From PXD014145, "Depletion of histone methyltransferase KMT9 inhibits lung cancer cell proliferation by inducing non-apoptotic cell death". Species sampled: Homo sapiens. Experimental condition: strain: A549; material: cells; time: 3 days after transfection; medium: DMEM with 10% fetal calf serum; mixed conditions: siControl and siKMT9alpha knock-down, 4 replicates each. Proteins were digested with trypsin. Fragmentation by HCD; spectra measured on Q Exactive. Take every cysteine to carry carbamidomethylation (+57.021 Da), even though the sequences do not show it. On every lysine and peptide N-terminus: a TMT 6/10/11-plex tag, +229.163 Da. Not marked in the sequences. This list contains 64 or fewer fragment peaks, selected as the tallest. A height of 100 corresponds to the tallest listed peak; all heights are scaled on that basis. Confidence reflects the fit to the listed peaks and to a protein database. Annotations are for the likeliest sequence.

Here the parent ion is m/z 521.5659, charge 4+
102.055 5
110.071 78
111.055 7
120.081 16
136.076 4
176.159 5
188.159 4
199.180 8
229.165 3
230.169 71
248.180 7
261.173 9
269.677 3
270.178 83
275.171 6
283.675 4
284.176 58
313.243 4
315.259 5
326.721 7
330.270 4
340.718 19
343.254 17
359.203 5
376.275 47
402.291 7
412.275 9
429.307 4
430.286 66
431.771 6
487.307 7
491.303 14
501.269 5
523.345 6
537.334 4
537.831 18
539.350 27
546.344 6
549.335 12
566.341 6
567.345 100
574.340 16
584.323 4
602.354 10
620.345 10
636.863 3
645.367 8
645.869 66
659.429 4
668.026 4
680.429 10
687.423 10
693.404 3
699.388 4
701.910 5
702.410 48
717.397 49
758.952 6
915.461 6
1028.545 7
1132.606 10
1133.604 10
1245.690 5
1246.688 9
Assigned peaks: immonium E 102.055 | immonium H 110.071 | whole tag 230.169 | b(3)-H2O(2+) 275.171 | b(3)(2+) 284.176 | a(1) 315.259 | b(4)(2+) 340.718 | b(1) 343.254 | y(4)(2+) 359.203 | y(1) 376.275 | a(2) 402.291 | b(2)-H2O 412.275 | b(2) 430.286 | b(6)-H2O(2+) 431.771 | internal EK 487.307 | y(2) 491.303 | y(5)(2+) 537.831 | a(3) 539.350 | b(3)-H2O 549.335 | b(3) 567.345 | internal SEK 574.340 | y(6)(2+) 602.354 | y(3) 620.345 | y(7)-H2O(2+) 636.863 | y(7)(2+) 645.869 | b(4) 680.429 | internal LSEK 687.423 | y(8)-H2O(2+) 693.404 | y(4)-H2O 699.388 | y(8)(2+) 702.410 | y(4) 717.397 | y(9)(2+) 758.952
Possible peptides: {"LSHLLSEKPEDK": "firm, 99%"}
Modified residues: only the fixed ones
Share of listed intensity explained: 75%
Cleavages seen: 11 of 11
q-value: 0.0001
Source protein: FAST kinase domain-containing protein 4 (TBRG4, Q969Z0)
Taxon: Homo sapiens
Residues whose order the peaks leave open: none